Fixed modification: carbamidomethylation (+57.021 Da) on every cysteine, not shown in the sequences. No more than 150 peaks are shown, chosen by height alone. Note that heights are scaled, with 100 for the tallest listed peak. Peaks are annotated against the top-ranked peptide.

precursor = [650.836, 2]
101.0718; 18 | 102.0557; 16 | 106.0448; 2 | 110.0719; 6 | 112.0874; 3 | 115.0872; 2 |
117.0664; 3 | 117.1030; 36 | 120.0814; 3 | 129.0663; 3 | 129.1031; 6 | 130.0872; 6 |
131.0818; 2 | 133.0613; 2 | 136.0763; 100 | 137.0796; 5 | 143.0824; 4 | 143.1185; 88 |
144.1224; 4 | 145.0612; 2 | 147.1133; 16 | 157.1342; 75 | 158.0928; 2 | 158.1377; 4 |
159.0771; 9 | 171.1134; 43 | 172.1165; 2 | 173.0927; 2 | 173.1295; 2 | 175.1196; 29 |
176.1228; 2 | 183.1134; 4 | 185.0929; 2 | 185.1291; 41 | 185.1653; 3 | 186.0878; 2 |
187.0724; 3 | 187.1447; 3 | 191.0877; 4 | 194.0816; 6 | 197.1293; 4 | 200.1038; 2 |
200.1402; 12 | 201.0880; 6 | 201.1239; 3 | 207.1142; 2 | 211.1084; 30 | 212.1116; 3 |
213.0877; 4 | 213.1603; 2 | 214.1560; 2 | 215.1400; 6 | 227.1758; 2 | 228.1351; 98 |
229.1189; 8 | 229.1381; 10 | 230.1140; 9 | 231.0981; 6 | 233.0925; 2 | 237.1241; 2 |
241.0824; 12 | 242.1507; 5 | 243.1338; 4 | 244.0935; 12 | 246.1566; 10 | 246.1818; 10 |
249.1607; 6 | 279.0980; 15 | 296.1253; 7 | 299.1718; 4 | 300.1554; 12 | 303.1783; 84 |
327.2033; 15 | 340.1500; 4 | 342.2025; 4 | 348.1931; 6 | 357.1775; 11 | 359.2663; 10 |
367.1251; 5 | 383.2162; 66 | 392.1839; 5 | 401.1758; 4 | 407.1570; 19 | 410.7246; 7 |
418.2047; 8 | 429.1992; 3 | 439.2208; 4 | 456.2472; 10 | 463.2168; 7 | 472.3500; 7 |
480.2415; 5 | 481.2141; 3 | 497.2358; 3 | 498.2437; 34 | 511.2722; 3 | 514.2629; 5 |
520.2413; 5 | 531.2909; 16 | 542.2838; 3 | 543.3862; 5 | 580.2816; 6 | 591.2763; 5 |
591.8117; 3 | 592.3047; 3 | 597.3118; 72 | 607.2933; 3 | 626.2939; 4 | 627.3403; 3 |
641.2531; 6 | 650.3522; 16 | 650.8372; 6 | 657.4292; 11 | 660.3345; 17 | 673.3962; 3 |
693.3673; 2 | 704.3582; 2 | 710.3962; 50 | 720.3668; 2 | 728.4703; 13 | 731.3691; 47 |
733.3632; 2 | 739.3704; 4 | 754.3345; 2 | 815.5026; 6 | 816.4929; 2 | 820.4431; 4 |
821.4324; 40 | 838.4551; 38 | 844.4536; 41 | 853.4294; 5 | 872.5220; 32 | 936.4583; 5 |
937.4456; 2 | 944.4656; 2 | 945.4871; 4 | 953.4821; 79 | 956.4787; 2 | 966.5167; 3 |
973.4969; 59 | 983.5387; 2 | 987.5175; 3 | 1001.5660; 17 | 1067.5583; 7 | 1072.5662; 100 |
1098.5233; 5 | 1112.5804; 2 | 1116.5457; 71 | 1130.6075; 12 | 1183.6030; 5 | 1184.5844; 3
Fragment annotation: 175.1196 -> y1; 246.1566 -> y2; 383.2162 -> y3; 498.2437 -> y4; 597.3118 -> y5; 710.3962 -> y6; 838.4551 -> y7; 953.4821 -> y8; 1116.5457 -> y9; 185.1291 -> b2; 348.1931 -> b3; 463.2168 -> b4; 591.2763 -> b5; 704.3582 -> b6; 158.0928 -> y1-17; 481.2141 -> y4-17; 580.2816 -> y5-17; 693.3673 -> y6-17; 820.4431 -> y7-18; 821.4324 -> y7-17; 410.7246 -> y7-18^2; 936.4583 -> y8-17; 157.1342 -> a2; 650.8372 -> p^2; 357.1775 -> internal DQI; 392.1839 -> internal LYD; 407.1570 -> internal YDQ; 456.2472 -> internal DQIV; 520.2413 -> internal LYDQ; 101.0718 -> imm. Q; 110.0719 -> imm. H; 112.0874 -> imm. R-17; 136.0763 -> imm. Y; 137.0796 -> imm. Y iso1; 158.1377 -> a2 iso1; 176.1228 -> y1 iso1
Best match: ALYDQIVDHAR (very high, 99%)
Cleavages seen: 9 of 10; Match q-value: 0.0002; Source protein: CysO-cysteine peptidase (mec, A0ABY3Z6X5); Species: Streptomyces rimosus; Neutral mass: 1299.657 Da; Order taken from the database: A1-L2

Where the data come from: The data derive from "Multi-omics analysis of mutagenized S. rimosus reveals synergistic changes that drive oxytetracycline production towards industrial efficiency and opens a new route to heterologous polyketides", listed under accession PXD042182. Material from Streptomyces rimosus subsp. rimosus was analysed. Sample details: material: cells. Digestion enzyme: trypsin. MS/MS acquired on Q Exactive HF. The software merged each recognised isotope cluster into one peak at charge 1.